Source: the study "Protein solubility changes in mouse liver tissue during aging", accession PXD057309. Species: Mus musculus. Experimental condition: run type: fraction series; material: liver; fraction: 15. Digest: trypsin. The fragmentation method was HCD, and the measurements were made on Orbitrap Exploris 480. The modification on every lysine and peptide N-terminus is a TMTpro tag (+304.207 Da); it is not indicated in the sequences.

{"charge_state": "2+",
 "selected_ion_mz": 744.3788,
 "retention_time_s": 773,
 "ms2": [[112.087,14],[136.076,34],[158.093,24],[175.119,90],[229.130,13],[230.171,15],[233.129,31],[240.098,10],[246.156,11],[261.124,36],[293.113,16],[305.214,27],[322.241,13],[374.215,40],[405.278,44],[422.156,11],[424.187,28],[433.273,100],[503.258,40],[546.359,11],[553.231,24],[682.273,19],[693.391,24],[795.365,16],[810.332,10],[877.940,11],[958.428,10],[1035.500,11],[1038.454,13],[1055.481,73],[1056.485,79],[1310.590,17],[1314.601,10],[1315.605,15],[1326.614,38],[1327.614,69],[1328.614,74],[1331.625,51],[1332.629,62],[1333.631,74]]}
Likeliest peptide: QPYYEEQAR (confident)
Precursor mass error: +3.6 ppm
Explained intensity: 63%
Bond coverage: 7 of 8
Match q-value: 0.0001
Neutral mass: 1486.743 Da
Labelled peaks:
  112.09 imm R-NH3
  136.08 imm Y
  158.09 y1-NH3
  175.12 y1
  229.13 y2-NH3
  233.13 PY-CO internal
  246.16 y2
  261.12 PY internal
  293.11 YE internal
  305.21 intact tag
  374.22 y3
  405.28 a1
  422.16 YEE internal
  424.19 PYY internal
  433.27 b1
  503.26 y4
  553.23 PYYE internal
  682.27 PYYEE internal
  693.39 b3
  795.37 y6
  810.33 PYYEEQ internal
  958.43 y7
  1038.45 y8-NH3
  1055.48 y8
  1056.49 y8 M+1